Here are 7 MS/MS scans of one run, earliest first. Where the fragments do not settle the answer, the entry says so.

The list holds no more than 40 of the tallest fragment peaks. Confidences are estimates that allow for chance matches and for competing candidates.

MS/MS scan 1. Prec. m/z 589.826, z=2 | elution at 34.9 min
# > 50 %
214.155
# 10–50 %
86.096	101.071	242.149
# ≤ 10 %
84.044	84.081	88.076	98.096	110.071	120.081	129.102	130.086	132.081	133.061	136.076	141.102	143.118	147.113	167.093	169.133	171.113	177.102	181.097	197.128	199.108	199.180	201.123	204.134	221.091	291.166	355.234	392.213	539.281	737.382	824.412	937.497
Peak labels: 147.113 y1+ +K, 204.134 y2+ +G, 291.166 y3+ +S, 392.213 y4+ +T, 539.281 y5+ +F, 737.382 y7+ +PT, 824.412 y8+ +S, 937.497 y9+ +L, 242.149 b2+ +(+57.02)-AL, 355.234 b3+ +L, 129.102 y1-H2O+, 130.086 y1-NH3+, 101.071 a1+, 214.155 a2+, 171.113 internal PT-CO, 181.097 internal PT-H2O, 199.108 internal PT, 201.123 internal LS, 84.081 K-NH3 immonium, 86.096 L/I immonium, 120.081 F immonium
Peptide: (+57.02)-ALLSPTFTSGK 75%; or something else 25%

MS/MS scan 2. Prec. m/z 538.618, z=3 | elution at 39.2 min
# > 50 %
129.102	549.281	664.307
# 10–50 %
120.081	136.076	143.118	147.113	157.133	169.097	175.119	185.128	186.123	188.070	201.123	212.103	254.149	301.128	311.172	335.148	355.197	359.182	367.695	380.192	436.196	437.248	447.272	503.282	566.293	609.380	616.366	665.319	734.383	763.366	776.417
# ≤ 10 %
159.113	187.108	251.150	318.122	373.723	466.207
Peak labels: 175.119 y1+ +R, 335.148 y2+ +C(+57.02), 436.196 y3+ +T, 549.281 y4+ +L, 664.307 y5+ +D, 254.149 b2+ +(+57.02)-VP, 355.197 b3+ +T, 566.293 b5+ +PN, 318.122 y2-NH3+, 734.383 b7-H2O+, 129.102 a1+, 159.113 internal VS-CO, 169.097 internal VS-H2O, 187.108 internal VS, 212.103 internal PN, 311.172 internal PNV
Peptide: (+57.02)-VPTPNVSVVDLTC(+57.02)R 75%; or something else 25%

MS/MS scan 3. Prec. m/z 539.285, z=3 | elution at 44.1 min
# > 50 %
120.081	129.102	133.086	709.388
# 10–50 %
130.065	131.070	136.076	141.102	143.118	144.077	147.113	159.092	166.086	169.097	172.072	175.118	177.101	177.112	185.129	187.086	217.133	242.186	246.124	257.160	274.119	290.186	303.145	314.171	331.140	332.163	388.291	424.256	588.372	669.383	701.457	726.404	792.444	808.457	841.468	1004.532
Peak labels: -
Peptide: none found

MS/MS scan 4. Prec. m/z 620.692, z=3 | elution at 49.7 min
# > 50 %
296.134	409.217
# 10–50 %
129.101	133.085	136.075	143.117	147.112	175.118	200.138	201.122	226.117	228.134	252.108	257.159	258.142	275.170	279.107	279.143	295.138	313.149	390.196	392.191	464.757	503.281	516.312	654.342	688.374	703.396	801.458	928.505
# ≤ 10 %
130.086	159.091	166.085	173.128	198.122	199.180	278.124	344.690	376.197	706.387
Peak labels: 147.112 y1+ +K, 275.170 y2+ +Q, 390.196 y3+ +D, 503.281 y4+ +L, 703.396 y6+ +SL, 928.505 y8+ +PQ, 464.757 y8++, 296.134 b2+ +(+57.02)-TH, 409.217 b3+ +L, 706.387 b6+ +PLS, 129.101 y1-H2O+, 130.086 y1-NH3+, 257.159 y2-H2O+, 258.142 y2-NH3+, 278.124 b2-H2O+, 688.374 b6-H2O+, 344.690 b6-H2O++, 801.458 b7-H2O+, 173.128 internal LS-CO, 198.122 internal PQ-CO, 201.122 internal LS, 226.117 internal PQ, 295.138 internal PQS-H2O, 313.149 internal PQS, 654.342 internal PQSLLD
Peptide: (+57.02)-THLPLSLLPQSLLDQK 65%; or TH(+57.02)LPLSLLPQSLLDQK 5%; or something else 30%
The peaks do not settle the modification site.

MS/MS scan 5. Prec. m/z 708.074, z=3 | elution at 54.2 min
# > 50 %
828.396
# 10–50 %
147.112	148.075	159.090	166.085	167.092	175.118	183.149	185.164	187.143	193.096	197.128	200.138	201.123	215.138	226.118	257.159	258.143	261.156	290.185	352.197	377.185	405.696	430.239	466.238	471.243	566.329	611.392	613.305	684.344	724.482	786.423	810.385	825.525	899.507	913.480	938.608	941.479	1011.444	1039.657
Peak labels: 147.112 y1+ +K, 187.143 y3++ +LL, 611.392 y5+ +TH, 825.525 y7+ +TI, 938.608 y8+ +I, 1039.657 y9+ +T, 466.238 b4+, 613.305 b5+ +F, 684.344 b6+ +A, 828.396 b8+ +SG, 941.479 b9+ +L, 471.243 b9++, 377.185 b7-H2O++, 810.385 b8-H2O+, 405.696 b8-H2O++, 167.092 a1+, 913.480 a9+, 197.128 internal TI-H2O, 201.123 internal SL, 215.138 internal TI, 258.143 internal SGL, 352.197 internal ITH
Peptide: (+57.02)-HSLAFASGLAATITITHLLK 55%; or H(+57.02)SLAFASGLAATITITHLLK 15%; or something else 30%
The peaks do not settle the modification site.

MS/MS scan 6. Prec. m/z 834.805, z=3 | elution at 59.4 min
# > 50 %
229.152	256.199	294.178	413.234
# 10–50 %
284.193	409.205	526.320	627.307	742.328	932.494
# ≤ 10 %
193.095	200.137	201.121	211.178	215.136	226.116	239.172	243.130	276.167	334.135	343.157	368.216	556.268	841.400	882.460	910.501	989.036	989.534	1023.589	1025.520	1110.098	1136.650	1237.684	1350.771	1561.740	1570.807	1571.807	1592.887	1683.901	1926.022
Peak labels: 294.178 y2+ +FK, 409.205 y3+ +D, 556.268 y4+ +F, 627.307 y5+ +A, 742.328 y6+ +D, 841.400 y7+ +V, 1025.520 y9+ +AL, 932.494 y17++, 989.036 y18++ +L, 1110.098 y20++ +EL, 284.193 b2+ +(+57.02)-IL, 413.234 b3+ +E, 526.320 b4+ +L, 276.167 y2-H2O+, 256.199 a2+, 201.121 internal TV, 215.136 internal LT, 243.130 internal LE, 334.135 internal DAF, 989.534 y18++ M+1
Peptide: (+57.02)-ILELLTVTRPNAVALVDAFDFK 75%; or something else 25%

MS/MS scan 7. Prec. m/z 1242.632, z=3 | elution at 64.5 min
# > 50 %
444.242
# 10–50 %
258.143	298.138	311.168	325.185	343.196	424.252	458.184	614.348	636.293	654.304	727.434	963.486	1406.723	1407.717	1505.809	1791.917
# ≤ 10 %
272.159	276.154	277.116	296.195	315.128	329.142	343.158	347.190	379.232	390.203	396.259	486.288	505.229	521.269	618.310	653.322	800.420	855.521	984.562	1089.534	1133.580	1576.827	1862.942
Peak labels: 276.154 y2+ +EK, 347.190 y3+ +A, 444.242 y4+ +P, 614.348 y6+ +GI, 727.434 y7+ +L, 855.521 y8+ +K, 984.562 y9+ +E, 1406.723 y12+ +YC(+57.02)V, 1505.809 y13+ +V, 1576.827 y14+ +A, 1791.917 y16+ +SQ, 343.196 b4+, 258.143 y2-H2O+, 325.185 b4-H2O+, 424.252 b5-H2O+, 653.322 b7-H2O+, 654.304 b7-NH3+, 1862.942 parent++, 272.159 internal GLT, 277.116 internal FE, 298.138 internal PAE, 315.128 internal NEA, 329.142 internal VND, 343.158 internal NDI, 458.184 internal NDID, 505.229 internal DIFE, 1407.717 y12+ M+1
Peptide: AGLTVNDIDIFEINEAFASQAVYC(+57.02)VEKLGIPAEK via the M+1 peak 75%; or AGLTVNDIDIFEIN(+0.98)EAFASQAVYC(+57.02)VEKLGIPAEK 10%
The 1 Da shift has two readings: isotope or deamidation.

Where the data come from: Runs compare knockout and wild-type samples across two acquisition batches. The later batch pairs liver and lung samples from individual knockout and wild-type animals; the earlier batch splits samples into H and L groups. For digestion, trypsin was used. Spectra were acquired by HCD fragmentation.